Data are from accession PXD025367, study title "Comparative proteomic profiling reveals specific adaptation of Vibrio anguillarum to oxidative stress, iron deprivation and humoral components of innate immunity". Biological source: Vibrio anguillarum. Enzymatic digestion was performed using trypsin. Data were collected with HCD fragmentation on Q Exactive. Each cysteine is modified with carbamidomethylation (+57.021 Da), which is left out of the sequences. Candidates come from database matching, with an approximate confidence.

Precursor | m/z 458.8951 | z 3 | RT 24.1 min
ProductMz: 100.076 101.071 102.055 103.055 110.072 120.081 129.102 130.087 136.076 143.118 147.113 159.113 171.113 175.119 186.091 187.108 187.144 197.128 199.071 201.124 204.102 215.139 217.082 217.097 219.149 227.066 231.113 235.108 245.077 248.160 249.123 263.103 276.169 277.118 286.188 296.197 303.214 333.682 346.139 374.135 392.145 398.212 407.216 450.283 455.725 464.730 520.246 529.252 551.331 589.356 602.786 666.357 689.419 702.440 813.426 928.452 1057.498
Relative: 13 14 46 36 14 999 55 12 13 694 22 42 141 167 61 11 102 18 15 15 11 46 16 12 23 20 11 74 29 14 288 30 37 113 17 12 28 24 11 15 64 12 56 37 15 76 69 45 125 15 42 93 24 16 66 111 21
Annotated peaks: 120.08 = imm F, 143.12 = a2, 249.12 = TF internal, 175.12 = y1, 171.11 = b2, 551.33 = y4, 277.12 = FE internal, 928.45 = y7, 666.36 = y5, 464.73 = y7++, 235.11 = DF-CO internal, 520.25 = y8-H2O++, 813.43 = y6, 392.15 = FED internal, 407.22 = y6++, 102.06 = imm E, 529.25 = y8++, 602.79 = y9++, 450.28 = y3, 276.17 = y4++, 263.10 = DF internal, 245.08 = ED internal, 303.21 = y2, 333.68 = y5++, 1057.50 = y8, 227.07 = ED-H2O internal, 286.19 = y2-NH3, 217.08 = DT internal, 455.73 = y7-H2O++, 374.14 = FED-H2O internal, 199.07 = DT-H2O internal, 398.21 = y6-H2O++, 231.11 = TF-H2O internal
Shortlist:
- AVFEDFDTFKR - 99%
Chemical formula: C64H91N15O19
Theoretical neutral mass: 1373.6616 Da
Cleavages seen: 9 of 10
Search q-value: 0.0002
Measured neutral mass: 1373.663 Da
Order taken from the database: A1-V2